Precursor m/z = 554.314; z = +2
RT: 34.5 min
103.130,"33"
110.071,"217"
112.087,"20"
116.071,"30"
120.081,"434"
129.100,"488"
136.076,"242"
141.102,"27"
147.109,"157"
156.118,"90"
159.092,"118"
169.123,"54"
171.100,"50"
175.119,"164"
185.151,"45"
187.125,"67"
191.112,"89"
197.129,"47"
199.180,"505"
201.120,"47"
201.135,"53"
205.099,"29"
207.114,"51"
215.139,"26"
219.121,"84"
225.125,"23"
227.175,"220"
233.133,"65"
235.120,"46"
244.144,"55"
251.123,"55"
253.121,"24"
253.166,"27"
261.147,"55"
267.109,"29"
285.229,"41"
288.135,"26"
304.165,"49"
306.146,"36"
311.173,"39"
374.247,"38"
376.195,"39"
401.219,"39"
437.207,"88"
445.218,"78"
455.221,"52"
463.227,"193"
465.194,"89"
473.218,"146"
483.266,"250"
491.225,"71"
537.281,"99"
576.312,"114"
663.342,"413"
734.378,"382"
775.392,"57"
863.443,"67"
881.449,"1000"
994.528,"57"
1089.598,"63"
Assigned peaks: y1 = 175.119 | y3 = 376.195 | y4 = 463.227 | y5 = 576.312 | y6 = 663.342 | y7 = 734.378 | y8 = 881.449 | y9 = 994.528 | b2 = 227.175 | b3 = 374.247 | y4-H2O = 445.218 | y8-H2O = 863.443 | a2 = 199.180 | int FAS-H2O = 288.135 | int FAS = 306.146 | imm(R-NH3) = 112.087 | imm(F) = 120.081
Candidate: LIFASISSNR (0.99)
Theoretical neutral mass: 1106.6084 Da | Matched intensity: 52% | Bonds covered: 8 of 9 | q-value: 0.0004 | Measured neutral mass: 1106.613 Da

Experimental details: Digestion was done with trypsin.